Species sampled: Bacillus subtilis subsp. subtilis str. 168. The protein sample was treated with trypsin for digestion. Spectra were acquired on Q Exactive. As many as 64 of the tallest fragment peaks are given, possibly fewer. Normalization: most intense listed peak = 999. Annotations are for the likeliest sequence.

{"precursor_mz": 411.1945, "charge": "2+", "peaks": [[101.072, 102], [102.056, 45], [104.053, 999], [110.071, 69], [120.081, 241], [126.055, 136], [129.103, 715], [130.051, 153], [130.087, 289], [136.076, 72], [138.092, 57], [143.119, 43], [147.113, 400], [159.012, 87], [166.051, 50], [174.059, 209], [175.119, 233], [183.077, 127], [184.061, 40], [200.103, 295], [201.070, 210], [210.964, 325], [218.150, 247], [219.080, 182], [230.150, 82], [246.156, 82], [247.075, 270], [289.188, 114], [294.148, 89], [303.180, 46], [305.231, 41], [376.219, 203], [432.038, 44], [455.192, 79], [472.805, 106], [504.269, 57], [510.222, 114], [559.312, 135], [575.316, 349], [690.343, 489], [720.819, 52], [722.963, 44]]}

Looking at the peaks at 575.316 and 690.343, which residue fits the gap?
The separation is 115.027, consistent with aspartate (D) at residue mass 115.027.

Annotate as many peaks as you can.
147.11 y_1, 218.15 y_2, 289.19 y_3, 376.22 y_4, 575.32 y_6, 690.34 y_7, 247.08 b_2, 129.10 y_1-H2O, 130.09 y_1-NH3, 219.08 a_2, 200.10 int AQ, 101.07 imm. Q, 104.05 imm. M

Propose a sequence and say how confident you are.
MDAQSAAK (almost certain, 99%)